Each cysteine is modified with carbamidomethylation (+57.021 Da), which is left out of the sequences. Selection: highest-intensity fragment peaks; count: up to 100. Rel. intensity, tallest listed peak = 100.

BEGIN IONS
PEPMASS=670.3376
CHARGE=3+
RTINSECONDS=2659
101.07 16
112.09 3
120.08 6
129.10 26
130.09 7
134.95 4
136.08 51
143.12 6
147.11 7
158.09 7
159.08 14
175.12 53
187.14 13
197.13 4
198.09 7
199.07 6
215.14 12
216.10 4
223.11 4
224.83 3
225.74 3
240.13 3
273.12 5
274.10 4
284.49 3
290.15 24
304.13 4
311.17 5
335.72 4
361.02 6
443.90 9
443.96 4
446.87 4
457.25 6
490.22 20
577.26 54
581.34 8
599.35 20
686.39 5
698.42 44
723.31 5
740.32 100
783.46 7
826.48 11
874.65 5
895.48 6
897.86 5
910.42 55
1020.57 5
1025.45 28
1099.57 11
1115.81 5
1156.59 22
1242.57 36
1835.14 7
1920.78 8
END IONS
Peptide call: IRELSVQSAN[+0.9840]GIYSAEDR
Estimated probability: 99%
Other candidates: n/a
Theoretical neutral mass: 2007.9861 Da
Precursor mass error: +2.4 ppm
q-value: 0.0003
Residues the ladder does not order: I1-S5, A15-E16
Peak annotations: 101.07 [immonium Q], 112.09 [immonium R-NH3], 136.08 [immonium Y], 158.09 [y1-NH3], 159.08 [internal SA], 175.12 [y1], 198.09 [internal QS-H2O], 216.10 [internal QS], 273.12 [y2-NH3], 274.10 [internal SAN[+0.9840]], 290.15 [y2], 457.25 [b8++], 490.22 [y4], 577.26 [y5], 581.34 [b5-H2O], 599.35 [b5], 698.42 [b6], 740.32 [y6], 826.48 [b7], 910.42 [y8], 1025.45 [y9], 1099.57 [b10], 1156.59 [b11]

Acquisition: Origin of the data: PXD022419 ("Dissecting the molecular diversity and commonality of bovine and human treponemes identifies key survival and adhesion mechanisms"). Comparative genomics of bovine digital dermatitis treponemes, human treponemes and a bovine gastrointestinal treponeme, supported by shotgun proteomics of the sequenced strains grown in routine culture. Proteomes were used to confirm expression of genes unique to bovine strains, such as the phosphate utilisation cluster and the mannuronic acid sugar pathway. Recorded for this sample: material: cell pellet. Proteolytic enzyme: trypsin. The mass spectrometer used for acquisition was Q Exactive.